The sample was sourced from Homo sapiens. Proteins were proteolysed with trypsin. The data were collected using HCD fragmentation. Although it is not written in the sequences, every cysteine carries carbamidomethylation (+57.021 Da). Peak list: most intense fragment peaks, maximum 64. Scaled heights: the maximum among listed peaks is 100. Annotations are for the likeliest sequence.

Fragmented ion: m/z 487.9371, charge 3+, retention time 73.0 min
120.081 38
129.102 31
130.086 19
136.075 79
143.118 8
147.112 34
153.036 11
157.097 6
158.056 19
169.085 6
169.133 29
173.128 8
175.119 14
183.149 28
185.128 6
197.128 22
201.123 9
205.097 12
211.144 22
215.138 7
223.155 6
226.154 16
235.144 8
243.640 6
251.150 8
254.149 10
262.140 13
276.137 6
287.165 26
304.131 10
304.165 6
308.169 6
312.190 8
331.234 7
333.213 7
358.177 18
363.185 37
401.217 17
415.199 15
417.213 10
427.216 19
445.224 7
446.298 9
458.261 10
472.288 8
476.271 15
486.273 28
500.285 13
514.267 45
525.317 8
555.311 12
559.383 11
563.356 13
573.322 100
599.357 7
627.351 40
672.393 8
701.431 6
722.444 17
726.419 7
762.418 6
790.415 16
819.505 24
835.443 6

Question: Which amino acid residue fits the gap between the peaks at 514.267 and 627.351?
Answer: The two peaks differ by 113.084; this matches leucine or isoleucine (L/I), residue mass 113.084.

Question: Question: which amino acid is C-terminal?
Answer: Lysine (K)

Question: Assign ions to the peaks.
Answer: [(147.112, "y1 +K"), (262.140, "y2 +D"), (363.185, "y3 +T"), (476.271, "y4 +L"), (573.322, "y5 +P"), (287.165, "y5²⁺"), (672.393, "y6 +V"), (835.443, "y7 +Y"), (211.144, "b2 +PL"), (358.177, "b3 +M[Oxidation]"), (415.199, "b4 +G"), (514.267, "b5 +V"), (627.351, "b6 +I"), (790.415, "b7 +Y"), (129.102, "y1-H2O"), (130.086, "y1-NH3"), (458.261, "y4-H2O"), (555.311, "y5-H2O"), (563.356, "b6-CH4SO"), (726.419, "b7-CH4SO"), (183.149, "a2"), (486.273, "a5"), (599.357, "a6"), (762.418, "a7"), (157.097, "internal GV"), (169.133, "internal VP-CO"), (197.128, "internal VP"), (215.138, "internal LT"), (304.131, "internal M[Oxidation]GV"), (312.190, "internal PLT"), (417.213, "internal LM[Oxidation]GV"), (427.216, "internal PLTD"), (136.075, "imm Y")]

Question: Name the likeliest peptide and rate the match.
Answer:
1. PLM[Oxidation]GVIYVPLTDK | firm, 99%

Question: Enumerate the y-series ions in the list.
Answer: y1, y2, y3, y4, y5, y6 and y7.

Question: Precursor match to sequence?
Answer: The deviation from the calculated m/z of 487.9389 is -3.7 ppm.

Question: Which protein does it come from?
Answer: Protein-L-isoaspartate(D-aspartate) O-methyltransferase (PCMT1, P22061), residues 207 to 219.

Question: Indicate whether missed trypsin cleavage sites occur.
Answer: It has none.